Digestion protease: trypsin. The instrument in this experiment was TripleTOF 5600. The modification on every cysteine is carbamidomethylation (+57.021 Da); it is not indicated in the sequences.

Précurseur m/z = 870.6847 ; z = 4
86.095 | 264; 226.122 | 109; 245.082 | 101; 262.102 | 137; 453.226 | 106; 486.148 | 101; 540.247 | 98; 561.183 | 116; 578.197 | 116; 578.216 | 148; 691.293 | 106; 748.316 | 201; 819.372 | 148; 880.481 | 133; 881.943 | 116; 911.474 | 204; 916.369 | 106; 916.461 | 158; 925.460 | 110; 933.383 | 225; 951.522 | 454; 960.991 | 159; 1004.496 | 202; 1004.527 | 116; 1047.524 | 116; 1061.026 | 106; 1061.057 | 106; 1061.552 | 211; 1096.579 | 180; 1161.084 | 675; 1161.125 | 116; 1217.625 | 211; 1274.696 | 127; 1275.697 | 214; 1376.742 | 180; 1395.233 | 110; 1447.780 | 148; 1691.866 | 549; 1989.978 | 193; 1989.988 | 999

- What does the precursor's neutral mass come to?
  3478.710 Da, obtained as 4 × (m/z − 1.00728).

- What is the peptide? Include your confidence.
  RRAAGEAPAAPQVTAEDASASLAELLNAGLGGSDNE (confidence 0.99)

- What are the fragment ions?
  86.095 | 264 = imm L/I; 226.122 | 109 = unknown; 245.082 | 101 = unknown; 262.102 | 137 = y2; 453.226 | 106 = unknown; 486.148 | 101 = unknown; 540.247 | 98 = unknown; 561.183 | 116 = y6-NH3; 578.197 | 116 = y6; 578.216 | 148 = unknown; 691.293 | 106 = y7; 748.316 | 201 = y8; 819.372 | 148 = unknown; 880.481 | 133 = b9; 881.943 | 116 = b18++; 911.474 | 204 = b28+++; 916.369 | 106 = y10-NH3; 916.461 | 158 = b19-H2O++; 925.460 | 110 = b19++; 933.383 | 225 = y10; 951.522 | 454 = b10; 960.991 | 159 = b20++; 1004.496 | 202 = b21++; 1004.527 | 116 = unknown; 1047.524 | 116 = unknown; 1061.026 | 106 = b22++; 1061.057 | 106 = unknown; 1061.552 | 211 = unknown; 1096.579 | 180 = unknown; 1161.084 | 675 = b24++; 1161.125 | 116 = unknown; 1217.625 | 211 = b25++; 1274.696 | 127 = unknown; 1275.697 | 214 = b13; 1376.742 | 180 = b14; 1395.233 | 110 = b29++; 1447.780 | 148 = b15; 1691.866 | 549 = b17; 1989.978 | 193 = b21-H2O; 1989.988 | 999 = unknown

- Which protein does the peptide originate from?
  DNA-directed RNA polymerase subunit beta' (rpoC, P0A8T8), residues 1372 to 1407.

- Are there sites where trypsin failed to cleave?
  2 left uncut: after R1 and R2.

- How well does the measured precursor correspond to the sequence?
  Calculated m/z: 870.6804; error: +5.0 ppm.